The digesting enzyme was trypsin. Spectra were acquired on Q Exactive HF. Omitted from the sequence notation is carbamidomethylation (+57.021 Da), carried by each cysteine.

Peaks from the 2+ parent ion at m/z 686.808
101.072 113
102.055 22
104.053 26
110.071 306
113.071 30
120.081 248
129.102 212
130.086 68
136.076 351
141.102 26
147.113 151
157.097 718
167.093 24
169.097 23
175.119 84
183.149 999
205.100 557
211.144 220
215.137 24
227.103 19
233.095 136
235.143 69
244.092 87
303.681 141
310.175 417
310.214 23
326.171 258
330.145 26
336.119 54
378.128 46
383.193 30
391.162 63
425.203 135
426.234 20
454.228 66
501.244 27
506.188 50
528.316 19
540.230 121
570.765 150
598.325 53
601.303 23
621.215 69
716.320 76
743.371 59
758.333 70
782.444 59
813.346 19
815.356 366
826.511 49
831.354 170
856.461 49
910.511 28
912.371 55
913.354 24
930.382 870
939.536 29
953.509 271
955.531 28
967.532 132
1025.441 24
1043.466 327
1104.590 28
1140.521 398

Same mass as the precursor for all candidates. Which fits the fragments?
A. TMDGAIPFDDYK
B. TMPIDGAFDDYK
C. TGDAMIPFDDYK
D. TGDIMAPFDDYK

Candidate B: TMPIDGAFDDYK. Count of matched b and y ions: 7 for A, 12 for B, 4 for C and 4 for D.

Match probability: 99%
Ions assigned: 183.149 -> internal PI-CO | 930.382 -> y8 | 205.100 -> a2 | 310.175 -> y2 | 1140.521 -> y10 | 815.356 -> y7 | 136.076 -> immonium Y | 1043.466 -> y9 | 326.171 -> internal PID | 120.081 -> immonium F | 211.144 -> internal PI | 129.102 -> y1-H2O | 147.113 -> y1 | 570.765 -> y10++ | 233.095 -> b2 | 425.203 -> y3 | 540.230 -> y4 | 244.092 -> internal DGA | 758.333 -> y6 | 130.086 -> y1-NH3 | 454.228 -> internal PIDGA | 391.162 -> internal DGAF | 912.371 -> y8-H2O | 378.128 -> internal FDD | 383.193 -> internal PIDG | 104.053 -> immonium M | 330.145 -> b3 | 913.354 -> y8-NH3
Apparently also in the isolation window: RLDVNIAQGHPIIEYYR (3+, m/z 686.37): 175.119 -> y1 | 501.244 -> y3 | 743.371 -> y5 | 856.461 -> y6 | 910.511 -> b8 | 953.509 -> y7 | 967.532 -> b9 | 1104.590 -> b10